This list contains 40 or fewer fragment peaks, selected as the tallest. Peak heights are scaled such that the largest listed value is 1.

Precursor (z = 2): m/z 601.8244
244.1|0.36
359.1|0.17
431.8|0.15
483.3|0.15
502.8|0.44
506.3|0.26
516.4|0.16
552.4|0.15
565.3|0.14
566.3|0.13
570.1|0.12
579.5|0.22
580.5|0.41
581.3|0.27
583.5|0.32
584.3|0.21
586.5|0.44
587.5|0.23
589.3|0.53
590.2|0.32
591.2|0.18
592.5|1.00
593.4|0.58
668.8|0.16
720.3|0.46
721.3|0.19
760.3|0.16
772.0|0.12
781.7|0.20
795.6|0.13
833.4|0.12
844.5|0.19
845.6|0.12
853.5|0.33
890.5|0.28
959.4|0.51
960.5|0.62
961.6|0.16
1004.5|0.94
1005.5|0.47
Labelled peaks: 244.1 is y2 +PK, 359.1 is y3 +D, 506.3 is y4 +F, 720.3 is y6 +DV, 833.4 is y7 +I, 890.5 is y8 +G, 1004.5 is y9 +N, 502.8 is y9++, 552.4 is y10++ +V, 483.3 is b5, 844.5 is b8 +DVF, 959.4 is b9 +D, 592.5 is precursor-H2O++, 721.3 is y6 isotope, 845.6 is b8 isotope, 1005.5 is y9 isotope
ID: VVNGIDVFDPK (99%)
Mods: none
Monoisotopic mass: 1201.6343 Da
Precursor error: -0.0 ppm
Explained intensity: 48%
Cleavages seen: 8 of 10
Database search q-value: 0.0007
Precursor neutral mass: 1201.634 Da
Order not fixed by the main ion series: D6-V7, P10-K11

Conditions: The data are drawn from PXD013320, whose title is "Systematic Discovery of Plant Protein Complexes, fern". This sample is of Ceratopteris richardii origin. Conditions of this sample: run type: fraction series; material: frond extract; extract: native extract, size exclusion chromatography. Protease used: trypsin. The instrument was Orbitrap Fusion. Fragments were measured at unit resolution, so match them within 0.5 m/z.